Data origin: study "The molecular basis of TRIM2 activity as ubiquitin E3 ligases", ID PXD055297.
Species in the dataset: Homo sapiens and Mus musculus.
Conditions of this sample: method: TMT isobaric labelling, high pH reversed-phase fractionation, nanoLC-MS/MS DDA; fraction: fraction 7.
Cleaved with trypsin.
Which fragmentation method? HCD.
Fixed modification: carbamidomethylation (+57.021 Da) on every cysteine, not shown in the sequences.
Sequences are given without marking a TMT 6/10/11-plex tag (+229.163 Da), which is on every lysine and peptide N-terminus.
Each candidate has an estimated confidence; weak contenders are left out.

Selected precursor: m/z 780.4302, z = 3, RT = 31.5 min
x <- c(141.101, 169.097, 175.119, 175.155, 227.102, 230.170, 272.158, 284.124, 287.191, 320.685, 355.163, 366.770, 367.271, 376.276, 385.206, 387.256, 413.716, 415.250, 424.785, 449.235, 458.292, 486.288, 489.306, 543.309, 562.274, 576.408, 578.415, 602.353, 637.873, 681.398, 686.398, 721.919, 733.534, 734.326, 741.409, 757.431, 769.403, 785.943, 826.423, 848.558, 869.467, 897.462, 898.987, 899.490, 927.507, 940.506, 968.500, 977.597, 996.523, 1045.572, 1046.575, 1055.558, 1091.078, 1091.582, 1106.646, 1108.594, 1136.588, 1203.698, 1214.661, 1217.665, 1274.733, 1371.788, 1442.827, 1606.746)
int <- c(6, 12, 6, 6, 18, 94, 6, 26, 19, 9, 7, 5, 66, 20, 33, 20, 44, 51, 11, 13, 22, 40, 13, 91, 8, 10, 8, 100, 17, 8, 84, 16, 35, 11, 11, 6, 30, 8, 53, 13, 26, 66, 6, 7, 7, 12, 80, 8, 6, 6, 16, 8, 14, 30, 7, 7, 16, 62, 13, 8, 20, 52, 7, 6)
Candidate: GQAGPEGAAPAPEEDKK
Posterior probability: 0.99
Mass error: -2.1 ppm
Matched intensity: 83%
Bond coverage: 15 of 16
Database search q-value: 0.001
Taxon: Mus musculus
Measured neutral mass: 2338.269 Da
Residues the ladder does not order: P5-E6
Fragment annotation: y6++ at 602.353 | cleaved tag at 230.170 | b4 at 543.309 | y8++ at 686.398 | b9 at 968.500 | y2++ at 367.271 | b8 at 897.462 | y6 at 1203.698 | b7 at 826.423 | y8 at 1371.788 | b2 at 415.250 | b3 at 486.288 | y2 at 733.534 | b6 at 769.403 | int GPE at 284.124 | a8 at 869.467 | a3 at 458.292 | a2 at 387.256 | y7 at 1274.733 | y1 at 376.276 | b1 at 287.191 | int PE at 227.102 | y7++ at 637.873 | b11 at 1136.588 | y9++ at 721.919 | y3 at 848.558 | y4++ at 489.306 | int AP at 169.097 | a9 at 940.506 | a6 at 741.409 | y3++ at 424.785 | y4 at 977.597 | y11++ at 785.943 | y9 at 1442.827 | y13++ 13C at 899.490 | y5 at 1106.646 | a11 at 1108.594 | int AGPE at 355.163 | y14++ at 927.507 | int AP-CO at 141.101 | b15 at 1606.746 | y10++ at 757.431 | y13++ at 898.987